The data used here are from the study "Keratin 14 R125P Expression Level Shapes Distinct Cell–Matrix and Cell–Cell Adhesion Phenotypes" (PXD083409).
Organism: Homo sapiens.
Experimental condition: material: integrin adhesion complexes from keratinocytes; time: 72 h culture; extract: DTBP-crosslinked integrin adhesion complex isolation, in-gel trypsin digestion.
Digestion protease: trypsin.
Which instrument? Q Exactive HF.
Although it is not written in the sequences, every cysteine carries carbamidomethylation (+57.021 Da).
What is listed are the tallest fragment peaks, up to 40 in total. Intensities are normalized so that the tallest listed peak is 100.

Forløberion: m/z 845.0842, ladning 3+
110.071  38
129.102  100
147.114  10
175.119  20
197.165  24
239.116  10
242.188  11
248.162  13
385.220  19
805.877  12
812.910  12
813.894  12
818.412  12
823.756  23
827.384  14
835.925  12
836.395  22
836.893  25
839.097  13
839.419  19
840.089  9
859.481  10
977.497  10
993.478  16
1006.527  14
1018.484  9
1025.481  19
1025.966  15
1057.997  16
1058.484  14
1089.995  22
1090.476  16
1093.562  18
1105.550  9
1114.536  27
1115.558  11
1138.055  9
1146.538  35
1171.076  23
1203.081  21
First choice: KLLEGEESRLESGM(ox)QNMSIHTK
Est. probability: 60%
Close rivals: KLLEGEESRLESGMQNM(ox)SIHTK (prob. 30%)
Same sequence; the site is what is uncertain.
Protein match: Keratin, type II cytoskeletal 8 (KRT8, P05787) | Location: 393-414 | Species: Homo sapiens
What each peak is, taking the likeliest candidate:
- 129.10: y1-H2O
- 110.07: imm H
- 1146.54: y20(2+)
- 1114.54: y20-CH4SO(2+)
- 1171.08: y21-CH4SO(2+)
- 823.76: p-CH4SO(3+)
- 1090.00: y19(2+)
- 1203.08: y21(2+)
- 385.22: y3
- 1025.48: y18(2+)
- 839.42: p-NH3(3+)
- 1058.00: y19-CH4SO(2+)
- 993.48: y18-CH4SO(2+)
- 248.16: y2
- 242.19: b2
- 147.11: y1
- 1018.48: b18(2+)